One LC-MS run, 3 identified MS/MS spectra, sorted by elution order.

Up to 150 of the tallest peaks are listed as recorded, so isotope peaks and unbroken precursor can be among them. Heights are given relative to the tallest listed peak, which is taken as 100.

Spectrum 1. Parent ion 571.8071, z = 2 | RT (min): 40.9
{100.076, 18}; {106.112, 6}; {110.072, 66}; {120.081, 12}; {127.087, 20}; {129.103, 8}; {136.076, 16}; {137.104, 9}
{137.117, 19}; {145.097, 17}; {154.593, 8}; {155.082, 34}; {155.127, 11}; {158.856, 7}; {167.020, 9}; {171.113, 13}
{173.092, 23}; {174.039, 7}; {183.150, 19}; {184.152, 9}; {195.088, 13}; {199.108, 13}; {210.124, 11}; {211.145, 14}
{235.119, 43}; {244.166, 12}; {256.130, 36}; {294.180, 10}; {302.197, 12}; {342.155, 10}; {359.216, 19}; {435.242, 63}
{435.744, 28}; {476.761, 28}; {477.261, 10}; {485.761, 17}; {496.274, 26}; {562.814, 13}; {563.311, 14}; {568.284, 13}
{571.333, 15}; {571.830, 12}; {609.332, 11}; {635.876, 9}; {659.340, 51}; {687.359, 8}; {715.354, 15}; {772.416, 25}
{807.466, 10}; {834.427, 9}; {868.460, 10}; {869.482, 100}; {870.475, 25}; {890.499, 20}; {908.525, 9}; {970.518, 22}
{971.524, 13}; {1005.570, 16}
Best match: ATTPLYHGFK(+8.01)
Assignment confidence: 99%
Calculated monoisotopic mass: 1141.6011 Da
Observed mass: 1141.600 Da
Fragment matches: 869.482 y7, 110.072 H immonium, 435.242 y7^2, 659.340 y5, 256.130 b3-H2O, 155.082 b2-H2O, 435.744 y7^2 iso1, 476.761 y8-H2O^2, 496.274 y4, 772.416 y6, 173.092 b2, 970.518 y8, 183.150 int(PL-CO), 137.117 y1-H2O, 359.216 y3, 145.097 a2, 485.761 y8^2, 136.076 Y immonium, 715.354 int(PLYHGF), 211.145 int(PL), 199.108 int(TP), 195.088 int(HG), 971.524 y8 iso1, 171.113 int(TP-CO), 568.284 int(PLYHG), 120.081 F immonium, 302.197 y2, 155.127 y1, 477.261 y8-H2O^2 iso1, 342.155 int(HGF)

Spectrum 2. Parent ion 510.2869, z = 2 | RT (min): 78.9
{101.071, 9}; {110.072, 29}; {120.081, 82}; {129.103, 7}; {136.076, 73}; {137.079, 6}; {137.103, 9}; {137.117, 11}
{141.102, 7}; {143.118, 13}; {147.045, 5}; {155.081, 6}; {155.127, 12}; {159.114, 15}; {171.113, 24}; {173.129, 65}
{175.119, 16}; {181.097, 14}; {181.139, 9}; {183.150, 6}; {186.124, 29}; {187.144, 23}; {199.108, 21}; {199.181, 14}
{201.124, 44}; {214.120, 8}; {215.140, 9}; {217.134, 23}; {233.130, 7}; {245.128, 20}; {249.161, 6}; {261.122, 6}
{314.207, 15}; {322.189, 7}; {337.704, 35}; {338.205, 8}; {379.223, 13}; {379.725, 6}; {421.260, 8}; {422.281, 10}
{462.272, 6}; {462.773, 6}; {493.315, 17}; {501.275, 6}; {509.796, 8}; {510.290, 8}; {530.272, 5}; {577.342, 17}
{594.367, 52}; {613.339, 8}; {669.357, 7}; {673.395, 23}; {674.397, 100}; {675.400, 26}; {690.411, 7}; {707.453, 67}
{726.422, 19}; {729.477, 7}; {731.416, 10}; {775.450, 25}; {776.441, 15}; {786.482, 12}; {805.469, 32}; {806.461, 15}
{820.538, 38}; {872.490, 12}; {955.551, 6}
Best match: FPTPGVVFR
Assignment confidence: 99%
Calculated monoisotopic mass: 1018.5600 Da
Observed mass: 1018.559 Da
Fragment matches: 674.397 y6, 120.081 F immonium, 337.704 y6^2, 675.400 y6 iso1, 775.450 y7, 217.134 a2, 245.128 b2, 577.342 y5, 175.119 y1, 379.223 y7-H2O^2, 872.490 y8, 338.205 y6^2 iso1, 510.290 prec^2, 421.260 y3, 322.189 y2, 379.725 y7-H2O^2 iso1, 501.275 prec-H2O^2

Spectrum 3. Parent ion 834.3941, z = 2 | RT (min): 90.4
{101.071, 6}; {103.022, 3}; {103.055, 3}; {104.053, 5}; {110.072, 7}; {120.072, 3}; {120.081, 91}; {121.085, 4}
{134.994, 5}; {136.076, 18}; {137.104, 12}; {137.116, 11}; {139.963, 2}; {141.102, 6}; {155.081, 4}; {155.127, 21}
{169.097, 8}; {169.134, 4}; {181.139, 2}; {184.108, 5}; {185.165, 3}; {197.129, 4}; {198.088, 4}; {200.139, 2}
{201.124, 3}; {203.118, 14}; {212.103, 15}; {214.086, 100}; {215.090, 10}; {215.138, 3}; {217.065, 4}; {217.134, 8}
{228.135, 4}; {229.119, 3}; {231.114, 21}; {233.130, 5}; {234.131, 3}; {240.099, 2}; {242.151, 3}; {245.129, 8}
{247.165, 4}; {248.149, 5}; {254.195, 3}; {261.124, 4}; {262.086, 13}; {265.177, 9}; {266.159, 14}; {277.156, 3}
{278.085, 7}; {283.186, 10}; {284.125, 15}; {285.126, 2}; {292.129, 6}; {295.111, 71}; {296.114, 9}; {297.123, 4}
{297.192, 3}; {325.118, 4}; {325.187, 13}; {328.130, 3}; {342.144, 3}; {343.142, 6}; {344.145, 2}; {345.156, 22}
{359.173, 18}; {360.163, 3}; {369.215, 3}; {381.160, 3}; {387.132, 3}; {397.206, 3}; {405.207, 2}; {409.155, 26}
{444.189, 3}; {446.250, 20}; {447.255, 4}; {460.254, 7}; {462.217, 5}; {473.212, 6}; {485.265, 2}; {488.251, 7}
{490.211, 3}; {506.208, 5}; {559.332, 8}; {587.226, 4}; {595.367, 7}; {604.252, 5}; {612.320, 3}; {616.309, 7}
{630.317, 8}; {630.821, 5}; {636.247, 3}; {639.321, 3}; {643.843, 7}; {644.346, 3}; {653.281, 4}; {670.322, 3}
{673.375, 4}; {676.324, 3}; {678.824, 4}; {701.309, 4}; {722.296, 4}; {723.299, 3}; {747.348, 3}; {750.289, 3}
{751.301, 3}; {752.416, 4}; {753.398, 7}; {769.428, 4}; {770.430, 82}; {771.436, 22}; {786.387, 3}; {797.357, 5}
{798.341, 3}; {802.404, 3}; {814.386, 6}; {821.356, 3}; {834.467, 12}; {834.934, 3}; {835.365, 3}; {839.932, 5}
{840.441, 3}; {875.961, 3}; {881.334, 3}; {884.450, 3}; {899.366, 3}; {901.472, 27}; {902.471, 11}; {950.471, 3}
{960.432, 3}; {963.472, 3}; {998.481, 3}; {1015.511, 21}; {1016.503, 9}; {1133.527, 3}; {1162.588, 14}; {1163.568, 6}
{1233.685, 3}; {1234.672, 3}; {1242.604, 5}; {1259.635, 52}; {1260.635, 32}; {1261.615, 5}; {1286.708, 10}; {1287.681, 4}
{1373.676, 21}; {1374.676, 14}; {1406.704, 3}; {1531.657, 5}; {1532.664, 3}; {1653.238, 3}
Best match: FM(+15.99)NPFNMPNLYQK(+8.01)
Assignment confidence: 99%
Calculated monoisotopic mass: 1666.7727 Da
Observed mass: 1666.774 Da
Fragment matches: 120.081 F immonium, 770.430 y6, 295.111 b2, 1259.635 y10, 1260.635 y10 iso1, 901.472 y7, 409.155 b3, 771.436 y6 iso1, 345.156 b3-CH4SO, 1015.511 y8, 231.114 b2-CH4SO, 1373.676 y11, 155.127 y1, 446.250 y3, 136.076 Y immonium, 359.173 int(NPF), 212.103 int(NP), 1374.676 y11 iso1, 266.159 y2-NH3, 1162.588 y9, 262.086 int(M(+15.99)N), 325.187 int(PNL), 902.471 y7 iso1, 137.116 y1-H2O, 283.186 y2, 265.177 y2-H2O, 296.114 b2 iso1, 245.129 int(PF), 630.317 y10^2, 217.134 int(PF-CO), 559.332 y4, 488.251 int(PNLY), 616.309 int(PNLYQ), 753.398 y6-NH3, 343.142 int(NMP), 292.129 int(YQ), 101.071 Q immonium, 473.212 int(NPFN), 1242.604 y10-NH3, 506.208 b4, 184.108 int(NP-CO), 630.821 y10^2 iso1, 104.053 M immonium, 447.255 y3 iso1, 121.085 F immonium iso1, 678.824 y11-NH3^2, 653.281 b5, 228.135 int(NL), 673.375 y5, 701.309 int(PFNMPN), 750.289 b6-NH3, 277.156 int(LY), 490.211 int(PFNM), 998.481 y8-NH3, 636.247 b5-NH3, 881.334 b7-NH3, 884.450 y7-NH3, 381.160 a3, 200.139 int(NL-CO), 344.145 int(NMP) iso1

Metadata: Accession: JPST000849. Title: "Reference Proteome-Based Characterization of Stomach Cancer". Sample species: Homo sapiens. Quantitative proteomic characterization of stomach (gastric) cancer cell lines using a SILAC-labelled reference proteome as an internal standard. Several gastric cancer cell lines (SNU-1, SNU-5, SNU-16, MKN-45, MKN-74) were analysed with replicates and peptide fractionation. Gastric cancer cell lysates mixed with a heavy SILAC-labelled reference proteome, digested, peptides fractionated, and fractions analysed by LC-MS/MS on a Q Exactive. Sample conditions: strain: SNU-1; material: cells; health: stomach cancer; fraction: fraction 7. Digestion of the proteins employed trypsin. Instrument used: Q Exactive. Fragmentation used: HCD.